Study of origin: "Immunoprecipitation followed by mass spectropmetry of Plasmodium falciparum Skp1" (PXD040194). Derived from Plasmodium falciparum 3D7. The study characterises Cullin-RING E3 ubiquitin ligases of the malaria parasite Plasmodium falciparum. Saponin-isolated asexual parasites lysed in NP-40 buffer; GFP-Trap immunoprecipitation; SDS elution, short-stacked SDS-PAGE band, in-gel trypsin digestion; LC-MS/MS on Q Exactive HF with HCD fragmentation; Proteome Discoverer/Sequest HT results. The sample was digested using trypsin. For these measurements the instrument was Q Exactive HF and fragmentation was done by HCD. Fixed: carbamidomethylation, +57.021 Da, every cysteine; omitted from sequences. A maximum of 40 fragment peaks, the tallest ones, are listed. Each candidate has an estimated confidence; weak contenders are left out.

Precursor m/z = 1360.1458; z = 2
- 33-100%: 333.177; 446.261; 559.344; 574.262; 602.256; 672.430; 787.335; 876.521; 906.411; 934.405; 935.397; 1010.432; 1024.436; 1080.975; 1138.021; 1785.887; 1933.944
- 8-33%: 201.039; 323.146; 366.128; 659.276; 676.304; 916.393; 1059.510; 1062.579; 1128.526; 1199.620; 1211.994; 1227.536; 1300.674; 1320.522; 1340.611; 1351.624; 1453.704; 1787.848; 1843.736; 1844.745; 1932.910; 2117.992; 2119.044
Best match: YDSVHGQFPCEVTHADGFLLIGEK (prob. 0.99)
Modified residues: only the fixed ones
Molecular formula: C122H179N31O38S
Monoisotopic mass: 2718.2748 Da
Explained intensity: 74%
Backbone bonds with an ion: 14 of 23
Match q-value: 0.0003
Taxon: Plasmodium falciparum
Precursor neutral mass: 2718.277 Da
Order taken from the database: Y1-S3, V4-H5, P9-E11, A15-D16, G17-F18, G22-K24
Assigned peaks: b8 934.41; y16 1785.89; b7 787.34; y8 876.52; b5 602.26; y4 446.26; y3 333.18; a5 574.26; b19^2 1080.98; y5 559.34; b18^2 1024.44; y6 672.43; a8 906.41; b6 659.28; y10 1062.58; b16+i 1844.75; y12 1300.67; y19 2117.99; b20-H2O^2 1128.53; int(HGQ) 323.15; b11 1320.52; y11 1199.62; b3 366.13; b8-H2O 916.39; y19^2 1059.51; b16 1843.74; precursor-NH3^2 1351.62